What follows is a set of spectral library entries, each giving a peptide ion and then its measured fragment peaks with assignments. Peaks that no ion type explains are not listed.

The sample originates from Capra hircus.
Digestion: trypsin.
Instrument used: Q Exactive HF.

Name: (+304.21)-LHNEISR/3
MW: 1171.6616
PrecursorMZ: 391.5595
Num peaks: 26
102.055 1 E immonium
110.071 100 H immonium
112.087 4 R-NH3 immonium
158.093 5 y1-NH3
175.119 11 y1
216.098 3 int(NE-CO)
226.081 2 int(NE-H2O)
244.093 6 int(NE)
245.124 5 y2-NH3
252.110 3 int(HN)
262.151 5 y2
278.180 4 b2^2+
305.211 4 intact tag
335.202 4 b3^2+
357.178 1 int(NEI)
375.236 6 y3
378.194 3 y6^2+
418.293 22 b1
486.267 2 y4-H2O
504.277 6 y4
527.361 1 a2
555.360 1 b2
600.313 2 y5-H2O
601.292 4 y5-NH3
618.323 15 y5
755.381 2 y6
Confidence: 99%

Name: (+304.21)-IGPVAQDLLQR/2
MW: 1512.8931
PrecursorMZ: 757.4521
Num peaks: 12
112.087 12 R-NH3 immonium
175.119 49 y1
286.150 16 y2-NH3
315.129 18 int(AQD)
390.296 16 a1
418.294 62 b1
475.316 22 b2
529.348 74 y4
843.466 24 y7
985.556 15 b7
1039.584 38 y9
1096.611 100 y10
Confidence: 98%

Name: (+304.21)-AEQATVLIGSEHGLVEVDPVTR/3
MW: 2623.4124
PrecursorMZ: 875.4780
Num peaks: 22
102.055 5 E immonium
110.071 34 H immonium
175.119 9 y1
195.088 8 int(HG)
259.141 6 y2-NH3
376.247 14 b1
455.260 5 y4-NH3
472.288 100 y4
505.288 7 b2
611.338 5 y11^2+
633.346 14 b3
704.383 6 b4
787.415 14 b5-H2O
799.426 11 b13^2+
805.432 14 b5
886.494 7 b6-H2O
904.504 19 b6
914.505 11 y8
1017.584 15 b7
1027.581 6 y9
1084.603 17 y10
1221.648 6 y11
Confidence: 99%

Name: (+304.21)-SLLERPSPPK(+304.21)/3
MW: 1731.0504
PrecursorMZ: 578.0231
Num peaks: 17
102.056 31 E immonium
112.087 46 R-NH3 immonium
305.209 100 intact tag
323.216 77 y3^2+
392.244 72 b1
451.316 85 y1
452.281 41 b5^2+
487.315 40 b2-H2O
505.326 59 b2
544.326 42 b7^2+
548.367 83 y2
618.401 32 b3
645.423 95 y3
747.442 33 b4
829.493 26 y5
886.522 38 b5-NH3
1281.756 37 b9
Confidence: 99%

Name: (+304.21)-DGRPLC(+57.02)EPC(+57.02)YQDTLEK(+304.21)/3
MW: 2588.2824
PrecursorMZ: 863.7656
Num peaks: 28
133.043 12 C(cam) immonium
136.076 54 Y immonium
305.210 17 intact tag
420.236 100 b1
451.314 70 y1
502.267 18 b6^2+
562.348 12 y2-H2O
566.786 56 b7^2+
580.358 30 y2
615.314 30 b8^2+
616.333 28 b3-NH3
633.358 24 b3
664.240 16 int(PC(+57.02)YQD)
693.441 16 y3
695.330 66 b9^2+
776.859 12 b10^2+
785.374 12 y10-NH3^2+
794.486 20 y4
826.470 16 b5-NH3
840.889 23 b11^2+
889.894 18 b12-NH3^2+
898.406 75 b12^2+
909.523 15 y5
939.925 22 b13-H2O^2+
948.929 13 b13^2+
1104.574 45 a7
1115.553 20 b7-NH3
1132.575 33 b7
Confidence: 99%